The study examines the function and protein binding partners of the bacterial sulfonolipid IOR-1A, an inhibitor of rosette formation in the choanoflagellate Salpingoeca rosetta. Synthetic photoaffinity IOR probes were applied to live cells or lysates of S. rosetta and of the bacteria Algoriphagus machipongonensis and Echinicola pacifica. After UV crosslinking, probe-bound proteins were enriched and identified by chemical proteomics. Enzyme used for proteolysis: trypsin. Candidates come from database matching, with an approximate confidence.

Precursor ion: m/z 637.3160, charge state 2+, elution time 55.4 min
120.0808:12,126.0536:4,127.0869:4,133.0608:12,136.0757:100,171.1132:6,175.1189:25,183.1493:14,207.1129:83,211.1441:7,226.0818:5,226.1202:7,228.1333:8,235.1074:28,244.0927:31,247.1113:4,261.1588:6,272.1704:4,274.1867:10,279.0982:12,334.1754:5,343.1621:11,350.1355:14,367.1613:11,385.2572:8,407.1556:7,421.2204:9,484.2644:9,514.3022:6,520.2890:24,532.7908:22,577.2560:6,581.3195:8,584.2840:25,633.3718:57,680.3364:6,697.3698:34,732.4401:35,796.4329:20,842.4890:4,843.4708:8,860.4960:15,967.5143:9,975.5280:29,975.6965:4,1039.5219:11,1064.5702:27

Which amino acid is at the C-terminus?
Arginine, symbol R.

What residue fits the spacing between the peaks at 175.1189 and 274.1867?
Measured gap 99.0678 versus residue mass 99.0684: a match to valine (V).

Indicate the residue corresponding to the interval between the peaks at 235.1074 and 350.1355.
Between the peaks lies a gap of 115.0281, matching aspartate (D), for which the residue mass is 115.0269.

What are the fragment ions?
y1 +R 175.12 | y2 +V 274.19 | y3 +M[+15.9949] 421.22 | y4 +Y 584.28 | y5 +L 697.37 | y6 +V 796.43 | y8 +DQ 1039.52 | b2 +AY 235.11 | b3 +D 350.14 | b5 +QV 577.26 | y4-CH4SO 520.29 | y5-CH4SO 633.37 | y5-NH3 680.34 | y6-CH4SO 732.44 | y7-CH4SO 860.50 | y8-CH4SO 975.53 | a2 207.11 | int QV 228.13 | int DQ 244.09 | int M[+15.9949]V 247.11 | int YD 279.10 | int DQV 343.16 | int YDQ 407.16 | imm(Y) 136.08

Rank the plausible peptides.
{"AYDQVLYM[+15.9949]VR": "99%"}